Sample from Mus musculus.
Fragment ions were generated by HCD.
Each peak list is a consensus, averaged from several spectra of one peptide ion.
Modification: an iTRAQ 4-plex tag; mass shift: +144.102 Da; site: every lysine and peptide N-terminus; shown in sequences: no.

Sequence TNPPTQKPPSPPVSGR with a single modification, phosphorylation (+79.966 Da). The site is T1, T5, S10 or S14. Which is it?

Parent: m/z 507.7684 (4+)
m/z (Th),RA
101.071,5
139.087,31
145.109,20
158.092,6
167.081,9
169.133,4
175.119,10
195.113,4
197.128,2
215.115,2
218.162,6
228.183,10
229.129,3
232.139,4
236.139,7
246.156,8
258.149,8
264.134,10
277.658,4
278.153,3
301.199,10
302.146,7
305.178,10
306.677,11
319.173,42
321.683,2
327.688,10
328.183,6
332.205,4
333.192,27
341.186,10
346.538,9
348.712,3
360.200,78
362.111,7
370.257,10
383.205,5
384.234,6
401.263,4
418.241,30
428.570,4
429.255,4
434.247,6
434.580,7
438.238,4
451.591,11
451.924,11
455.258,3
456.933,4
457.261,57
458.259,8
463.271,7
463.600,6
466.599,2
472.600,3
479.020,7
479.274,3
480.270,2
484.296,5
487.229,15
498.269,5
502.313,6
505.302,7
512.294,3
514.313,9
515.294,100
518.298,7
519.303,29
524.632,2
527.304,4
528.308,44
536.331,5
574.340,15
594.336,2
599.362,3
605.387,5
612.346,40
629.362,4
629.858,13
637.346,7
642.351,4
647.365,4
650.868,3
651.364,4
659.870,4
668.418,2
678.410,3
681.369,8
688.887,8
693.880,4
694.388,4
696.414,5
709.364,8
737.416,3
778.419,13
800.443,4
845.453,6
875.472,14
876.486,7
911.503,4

Placement on S10 fits y3 at 319.173, y5 at 515.294 and y6 at 612.346; placement on S14 does not. A fit to y9²⁺ at 487.229 and b7²⁺ at 528.308 is obtained with S10 and not with T5. Putting the modification on S10 matches b2 at 360.200, y9²⁺ at 487.229 and b7²⁺ at 528.308; putting it on T1 does not. The peptide is TNPPTQKPPS(+79.97)PPVSGR, with the modification on S10.

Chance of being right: 99%
Marked peaks: [(175.119, "y1"), (232.139, "y2"), (319.173, "y3"), (418.241, "y4"), (515.294, "y5"), (258.149, "y5²⁺"), (612.346, "y6"), (306.677, "y6²⁺"), (487.229, "y9²⁺"), (246.156, "b1"), (360.200, "b2"), (528.308, "b7²⁺"), (158.092, "y1-NH3"), (215.115, "y2-NH3"), (302.146, "y3-NH3"), (498.269, "y5-NH3"), (594.336, "y6-H2O"), (681.369, "y7-H3PO4"), (341.186, "y7-H3PO4²⁺"), (778.419, "y8-H3PO4"), (875.472, "y9-H3PO4"), (438.238, "y9-H3PO4²⁺"), (574.340, "y10-H3PO4²⁺"), (688.887, "y12-H3PO4²⁺"), (737.416, "y13-H3PO4²⁺"), (637.346, "b5-H2O"), (519.303, "b7-H2O²⁺"), (659.870, "b10-H3PO4²⁺"), (218.162, "a1"), (332.205, "a2"), (429.255, "a3"), (169.133, "internal-PV-CO"), (195.113, "internal-PP"), (197.128, "internal-PV"), (362.111, "internal-PPS(+79.97)"), (370.257, "internal-KP"), (401.263, "internal-QK"), (484.296, "internal-TQK-H2O"), (502.313, "internal-TQK"), (599.362, "internal-PTQK"), (696.414, "internal-PPTQK"), (101.071, "immonium Q"), (145.109, "whole tag"), (876.486, "y9-H3PO4 M+1")]